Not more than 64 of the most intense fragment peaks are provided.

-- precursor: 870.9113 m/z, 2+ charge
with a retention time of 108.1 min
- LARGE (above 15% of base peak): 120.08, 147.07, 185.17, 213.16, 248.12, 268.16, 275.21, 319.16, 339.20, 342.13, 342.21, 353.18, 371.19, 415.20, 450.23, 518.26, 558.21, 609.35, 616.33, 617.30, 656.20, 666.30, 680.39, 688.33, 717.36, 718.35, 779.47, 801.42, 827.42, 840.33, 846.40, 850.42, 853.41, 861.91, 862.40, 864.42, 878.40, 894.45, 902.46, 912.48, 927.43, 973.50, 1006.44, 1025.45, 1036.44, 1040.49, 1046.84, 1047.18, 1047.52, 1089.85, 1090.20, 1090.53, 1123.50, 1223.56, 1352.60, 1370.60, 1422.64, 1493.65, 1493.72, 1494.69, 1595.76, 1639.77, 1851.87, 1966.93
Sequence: EVAAFAQFGSDLDAATQ - 0.75; or another sequence or form - 0.25
Measured neutral mass: 1739.808 Da
Peak assignments: 120.08 [imm. F], 248.12 [y2+], 319.16 [y3+], 353.18 [b4-H2O+], 371.19 [b4+], 518.26 [b5+], 717.36 [b7+], 846.40 [b8-H2O+], 861.91 [p-H2O++], 862.40 [p-NH3++], 864.42 [b8+], 1006.44 [y10-H2O+], 1123.50 [b11+], 1223.56 [y12+], 1352.60 [y13-H2O+], 1370.60 [y13+], 1422.64 [b14+], 1494.69 [y15-H2O+]

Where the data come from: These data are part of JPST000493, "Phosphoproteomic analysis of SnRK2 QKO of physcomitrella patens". The study looks for phosphoproteins that act downstream of SnRK2 protein kinases in abscisic acid (ABA) signalling in the moss Physcomitrella patens. Phosphoproteomes of a SnRK2 quadruple knockout mutant were measured by label-free LC-MS/MS, presumably alongside wild type. Sample details: organism: Physcomitrella patens. Digest: trypsin. Instrument = TripleTOF 5600.